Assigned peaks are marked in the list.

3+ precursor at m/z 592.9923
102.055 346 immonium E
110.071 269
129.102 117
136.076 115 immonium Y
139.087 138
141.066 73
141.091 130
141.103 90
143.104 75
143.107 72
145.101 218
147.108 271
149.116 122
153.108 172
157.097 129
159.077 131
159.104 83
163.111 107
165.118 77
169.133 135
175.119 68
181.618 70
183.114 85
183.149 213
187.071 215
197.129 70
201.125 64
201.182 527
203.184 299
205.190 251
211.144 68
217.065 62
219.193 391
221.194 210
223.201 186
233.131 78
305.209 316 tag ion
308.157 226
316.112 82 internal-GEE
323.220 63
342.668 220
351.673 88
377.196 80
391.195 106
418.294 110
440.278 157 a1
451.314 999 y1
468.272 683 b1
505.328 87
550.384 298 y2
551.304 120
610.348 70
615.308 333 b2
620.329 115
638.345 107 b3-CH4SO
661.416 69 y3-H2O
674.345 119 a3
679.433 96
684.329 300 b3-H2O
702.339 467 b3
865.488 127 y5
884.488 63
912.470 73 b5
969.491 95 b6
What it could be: {"(itraq8)-YM(ox)SPLGEEVK(itraq8)": "very strong"}
Modifications: an iTRAQ 8-plex tag on the N-terminus, oxidation on M2 and an iTRAQ 8-plex tag on K10; Calculated monoisotopic mass: 1775.9589 Da; Error: -2.2 ppm; Share of listed intensity explained: 41%

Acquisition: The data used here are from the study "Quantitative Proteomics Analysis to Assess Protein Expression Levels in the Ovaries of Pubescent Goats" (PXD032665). Sample origin: Capra hircus. Protease: trypsin. Analysis was carried out on Q Exactive HF.